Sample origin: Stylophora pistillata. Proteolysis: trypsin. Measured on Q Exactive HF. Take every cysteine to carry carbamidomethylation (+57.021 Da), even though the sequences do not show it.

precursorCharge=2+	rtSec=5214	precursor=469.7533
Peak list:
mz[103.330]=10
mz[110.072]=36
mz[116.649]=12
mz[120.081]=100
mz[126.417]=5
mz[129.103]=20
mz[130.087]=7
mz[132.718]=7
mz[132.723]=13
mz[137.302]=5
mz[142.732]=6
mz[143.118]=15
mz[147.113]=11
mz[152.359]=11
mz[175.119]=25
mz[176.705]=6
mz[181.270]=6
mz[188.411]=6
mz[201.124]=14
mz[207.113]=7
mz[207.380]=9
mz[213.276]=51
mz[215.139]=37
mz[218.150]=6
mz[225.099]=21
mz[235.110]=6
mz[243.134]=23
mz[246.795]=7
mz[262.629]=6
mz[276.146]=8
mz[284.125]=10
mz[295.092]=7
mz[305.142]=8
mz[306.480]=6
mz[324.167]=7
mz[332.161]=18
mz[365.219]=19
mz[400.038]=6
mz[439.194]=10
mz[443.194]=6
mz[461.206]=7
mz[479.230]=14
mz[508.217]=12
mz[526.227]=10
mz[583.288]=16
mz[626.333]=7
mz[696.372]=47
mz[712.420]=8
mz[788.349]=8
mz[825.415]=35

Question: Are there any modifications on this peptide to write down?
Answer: Yes, the peptide has dioxidation on W4.

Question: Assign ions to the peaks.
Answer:
y(1)	147.11
y(2)	218.15
y(3)	365.22
y(4)	583.29
y(5)	696.37
y(6)	825.42
b(2)	243.13
y(1)-H2O	129.10
y(1)-NH3	130.09
y(2)-NH3	201.12
a(2)	215.14
int LW(diox)	332.16
int ELW(diox)-H2O	443.19
int ELW(diox)	461.21
int LW(diox)F	479.23
immonium F	120.08

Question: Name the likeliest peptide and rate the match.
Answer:
1. LELW(diox)FAK (prob. 90%)

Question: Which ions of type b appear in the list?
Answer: b2.

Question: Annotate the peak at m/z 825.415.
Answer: What appears at m/z 825.415 is y(6), namely the last 6 residues (ELWFAK), charge 1+.

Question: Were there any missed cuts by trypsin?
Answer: Missed sites: 0.